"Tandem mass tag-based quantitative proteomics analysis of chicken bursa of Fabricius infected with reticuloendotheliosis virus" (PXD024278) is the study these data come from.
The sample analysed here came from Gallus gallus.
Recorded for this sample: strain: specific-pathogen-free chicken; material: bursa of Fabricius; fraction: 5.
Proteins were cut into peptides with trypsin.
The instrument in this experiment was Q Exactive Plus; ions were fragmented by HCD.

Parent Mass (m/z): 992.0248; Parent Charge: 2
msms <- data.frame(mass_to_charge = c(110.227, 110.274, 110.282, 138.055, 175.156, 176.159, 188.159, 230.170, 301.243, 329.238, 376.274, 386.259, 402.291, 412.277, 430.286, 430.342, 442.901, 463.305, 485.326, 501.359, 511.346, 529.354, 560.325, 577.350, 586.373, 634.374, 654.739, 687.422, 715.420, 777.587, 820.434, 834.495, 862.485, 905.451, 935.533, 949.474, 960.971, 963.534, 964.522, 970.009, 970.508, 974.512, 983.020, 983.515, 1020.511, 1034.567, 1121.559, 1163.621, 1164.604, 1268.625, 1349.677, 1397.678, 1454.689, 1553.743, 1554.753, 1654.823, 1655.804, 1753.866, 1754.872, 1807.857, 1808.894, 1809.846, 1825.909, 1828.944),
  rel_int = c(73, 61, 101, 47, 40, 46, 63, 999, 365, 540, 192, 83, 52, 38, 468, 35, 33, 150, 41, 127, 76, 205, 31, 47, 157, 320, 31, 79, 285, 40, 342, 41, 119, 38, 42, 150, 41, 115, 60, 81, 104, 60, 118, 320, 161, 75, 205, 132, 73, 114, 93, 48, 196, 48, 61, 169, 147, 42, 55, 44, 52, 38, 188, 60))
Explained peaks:
  376.27 y1
  463.31 y2
  577.35 y3
  634.37 y4
  820.43 y6
  949.47 y7
  1020.51 y8
  1121.56 y9
  1268.63 y10
  1397.68 y11
  1454.69 y12
  1553.74 y13
  1654.82 y14
  329.24 b1
  430.29 b2
  529.35 b3
  586.37 b4
  715.42 b5
  862.49 b6
  963.53 b7
  1034.57 b8
  1163.62 b9
  1349.68 b11
  560.33 y3-NH3
  412.28 b2-H2O
  511.35 b3-H2O
  301.24 a1
  402.29 a2
  501.36 a3
  687.42 a5
  834.50 a6
  935.53 a7
  983.02 precursor-H2O(2+)
  983.52 precursor-NH3(2+)
  230.17 intact tag
  1554.75 y13 iso1
Top hit: [TMT6plex]-VTVGEFTAEGEGNSK[TMT6plex]
Probability: 99%
Formula: C80[13C]8H141N19[15N]2O30; Calculated mass: 1982.0362 Da; Precursor mass error: -0.6 ppm; Matched intensity: 79%; Bonds covered: 13 of 14; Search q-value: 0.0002; Measured neutral mass: 1982.035 Da; Order not shown by the fragments: G10-E11